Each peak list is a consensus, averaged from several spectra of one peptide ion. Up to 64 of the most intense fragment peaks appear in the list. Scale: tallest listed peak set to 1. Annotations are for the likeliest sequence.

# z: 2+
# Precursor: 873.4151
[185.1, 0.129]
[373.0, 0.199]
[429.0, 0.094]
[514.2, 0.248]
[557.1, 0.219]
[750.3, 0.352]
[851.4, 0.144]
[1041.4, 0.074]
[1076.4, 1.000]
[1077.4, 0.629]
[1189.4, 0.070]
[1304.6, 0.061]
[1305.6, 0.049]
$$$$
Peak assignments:
y(6)	750.3
y(7)	851.4
y(9)	1076.4
y(10)	1189.4
y(11)	1304.6
b(2)	185.1
b(5)	557.1
y(9) iso1	1077.4
Candidates, best first:
  ALQEDIPQTPDDFEK | 90%
Mods: none
Calculated mass: 1744.8156 Da
Matched intensity: 80%

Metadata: Species of origin: Zea mays. The method of fragmentation was HCD. MS2 resolution: low (0.5 m/z tolerance).